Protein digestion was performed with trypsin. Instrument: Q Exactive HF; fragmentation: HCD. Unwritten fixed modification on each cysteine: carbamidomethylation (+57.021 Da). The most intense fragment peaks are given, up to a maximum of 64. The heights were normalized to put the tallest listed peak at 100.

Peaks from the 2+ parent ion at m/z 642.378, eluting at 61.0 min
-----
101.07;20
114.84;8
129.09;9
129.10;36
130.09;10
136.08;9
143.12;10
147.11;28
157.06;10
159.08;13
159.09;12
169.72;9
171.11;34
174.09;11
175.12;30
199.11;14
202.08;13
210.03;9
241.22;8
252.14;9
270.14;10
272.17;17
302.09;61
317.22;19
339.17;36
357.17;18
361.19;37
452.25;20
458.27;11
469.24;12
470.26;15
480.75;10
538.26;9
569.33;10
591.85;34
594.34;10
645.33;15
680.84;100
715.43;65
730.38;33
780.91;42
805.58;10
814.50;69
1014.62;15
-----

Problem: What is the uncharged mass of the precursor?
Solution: 1282.741 Da, obtained as 2 × (m/z − 1.00728).

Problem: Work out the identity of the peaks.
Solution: y7 = 814.50, y6 = 715.43, y1-18 = 129.10, b4-18 = 339.17, y11(2+) = 591.85, a2 = 171.11, y1 = 147.11, b5-18 = 452.25, b4 = 357.17, y9 = 1014.62, b5 = 470.26, b2 = 199.11, b6 = 569.33, b3 = 270.14, y1-17 = 130.09, b3-18 = 252.14

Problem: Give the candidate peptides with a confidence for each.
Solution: TPASIVAIRPMK
Confidence: very high
Alternatives: n/a

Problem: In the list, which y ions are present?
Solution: y1, y6, y7, y9 and y11.

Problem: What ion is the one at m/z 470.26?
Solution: What appears at m/z 470.26 is b5, namely the first 5 residues (TPASI), charge 1+.

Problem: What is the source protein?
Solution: Cell shape-determining protein MreB (mreB, A0A3Q8CLW9, Liquorilactobacillus nagelii), residues 58 to 69 (not unique: other genes encoding it, 1).

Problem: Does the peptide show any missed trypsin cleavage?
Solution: Zero.